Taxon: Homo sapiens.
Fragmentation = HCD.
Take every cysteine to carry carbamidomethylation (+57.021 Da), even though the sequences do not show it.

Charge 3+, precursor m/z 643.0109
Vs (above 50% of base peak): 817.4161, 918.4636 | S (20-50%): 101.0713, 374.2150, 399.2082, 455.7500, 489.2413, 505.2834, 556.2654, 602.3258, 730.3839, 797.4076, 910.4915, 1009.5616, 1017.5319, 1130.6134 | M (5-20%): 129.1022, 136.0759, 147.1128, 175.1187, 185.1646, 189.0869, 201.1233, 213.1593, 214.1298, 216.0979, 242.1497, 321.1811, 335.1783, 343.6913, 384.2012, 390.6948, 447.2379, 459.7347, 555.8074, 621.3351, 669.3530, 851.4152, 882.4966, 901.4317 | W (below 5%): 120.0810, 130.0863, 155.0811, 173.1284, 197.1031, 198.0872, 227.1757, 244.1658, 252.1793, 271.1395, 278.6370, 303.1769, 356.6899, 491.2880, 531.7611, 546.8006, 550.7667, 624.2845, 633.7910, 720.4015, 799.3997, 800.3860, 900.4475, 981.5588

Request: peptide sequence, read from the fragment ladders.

A precursor at m/z 643.0109 with charge 3+ means a neutral mass of 1926.011 Da.

y series (read from the C-terminus; start 19.018, water plus a proton):
y1 175.1187: +156.1009 = R
y2 303.1769: +128.0582 = Q
y3 374.2150: +71.0381 = A
y4 489.2413: +115.0263 = D
y5 602.3258: +113.0845 = L/I
y6 730.3839: +128.0581 = Q
y7 817.4161: +87.0322 = S
y8 918.4636: +101.0475 = T
y9 1017.5319: +99.0683 = V
y10 1130.6134: +113.0815 = L/I
From the end of the y ladder to the whole peptide (MH+): 796.40 = an unresolved gap

Here is the b series, read from the N-terminus and starting from a proton (1.007):
b2 214.1298: +213.1225 = a gap that could be G + R, or N + V
b ion 556.2654: +342.1356 = an unresolved gap
b ion 669.3530: +113.0876 = L/I
b ion 797.4076: +128.0546 = Q
b ion 910.4915: +113.0839 = L/I
b ion 1009.5616: +99.0701 = V

The steps fix (213.1225 Da)(342.1356 Da)LQLVTSQLDAQR, where a mass stands for residues that they leave open. Read L as L or I.

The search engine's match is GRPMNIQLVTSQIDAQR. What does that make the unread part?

213.1225: GR, 213.123 by calculation
342.1356: PMN, 342.136 by calculation
Calculated mass 1926.011 Da; observed 1926.011 Da.

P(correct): 0.99
Assigned peaks: 175.1187 -> y1+; 303.1769 -> y2+; 374.2150 -> y3+; 489.2413 -> y4+; 602.3258 -> y5+; 730.3839 -> y6+; 817.4161 -> y7+; 918.4636 -> y8+; 459.7347 -> y8++; 1017.5319 -> y9+; 1130.6134 -> y10+; 214.1298 -> b2+; 556.2654 -> b5+; 278.6370 -> b5++; 669.3530 -> b6+; 335.1783 -> b6++; 797.4076 -> b7+; 399.2082 -> b7++; 910.4915 -> b8+; 455.7500 -> b8++; 1009.5616 -> b9+; 505.2834 -> b9++; 555.8074 -> b10++; 356.6899 -> y6-H2O++; 799.3997 -> y7-H2O+; 800.3860 -> y7-NH3+; 900.4475 -> y8-H2O+; 901.4317 -> y8-NH3+; 197.1031 -> b2-NH3+; 390.6948 -> b7-NH3++; 447.2379 -> b8-NH3++; 546.8006 -> b10-H2O++; 882.4966 -> a8+; 173.1284 -> int. VT-CO; 185.1646 -> int. LV-CO; 189.0869 -> int. TS; 198.0872 -> int. SQ-H2O; 201.1233 -> int. VT; 213.1593 -> int. LV; 216.0979 -> int. SQ; 242.1497 -> int. IQ; 101.0713 -> immonium Q